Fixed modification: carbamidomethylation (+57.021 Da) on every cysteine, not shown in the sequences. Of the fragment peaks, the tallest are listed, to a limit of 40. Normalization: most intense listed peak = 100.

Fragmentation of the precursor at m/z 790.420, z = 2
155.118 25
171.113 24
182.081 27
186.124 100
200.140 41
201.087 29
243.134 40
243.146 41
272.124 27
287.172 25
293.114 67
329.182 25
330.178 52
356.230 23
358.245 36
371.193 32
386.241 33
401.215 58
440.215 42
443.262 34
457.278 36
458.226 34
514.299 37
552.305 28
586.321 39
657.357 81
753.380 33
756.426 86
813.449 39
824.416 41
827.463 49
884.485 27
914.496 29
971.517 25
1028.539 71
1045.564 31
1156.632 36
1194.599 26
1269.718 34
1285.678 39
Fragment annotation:
| m/z | ion |
|---|---|
| 186.124 | int(GK) |
| 756.426 | b8 |
| 657.357 | b7 |
| 1028.539 | b12 |
| 293.114 | y2-18 |
| 330.178 | int(SGGK) |
| 827.463 | b9 |
| 824.416 | y8 |
| 243.146 | int(GGK) |
| 200.140 | b2 |
| 243.134 | int(IE) |
| 586.321 | b6 |
| 358.245 | a4 |
| 1156.632 | b13 |
| 457.278 | b5 |
| 1269.718 | b14 |
| 753.380 | y7 |
| 386.241 | b4 |
| 371.193 | int(VAEA) |
| 201.087 | int(AE) |
| 914.496 | b10 |
| 552.305 | y4 |
| 272.124 | int(AEA) |
| 182.081 | y1 |
| 1194.599 | y12 |
| 971.517 | b11 |
| 329.182 | int(ASVA) |
| 287.172 | b3 |
| 171.113 | int(VA) |
| 356.230 | int(GGKI) |
Proposed peptide: KASVAEAVASGGKIEY, probability 98%
Modifications: none; Chemical formula: C69H114N18O24; Monoisotopic mass: 1578.8253 Da; Backbone bonds with an ion: 14 of 15; From protein: Putative aldehyde dehydrogenase family 7 member A1 homolog (alh-9, P46562); Position in protein: 374-389; Taxon: Caenorhabditis elegans; Measured neutral mass: 1578.825 Da

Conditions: The origin of the sample is Caenorhabditis elegans. The sample: strain: syp-4::ha(ie29); gfp::cosa-1(meIs8); genotype: HA-tagged SYP-4, GFP-tagged COSA-1; material: meiotic nuclei from germline; time: young adult (48 hours after L1); medium: peptone-enriched nematode growth medium with E. coli OP50; treatment: bait: anti-HA antibody (SYP-4::HA); extract: anti-HA immunoprecipitation, in-gel digestion. The protein sample was treated with chymotrypsin for digestion.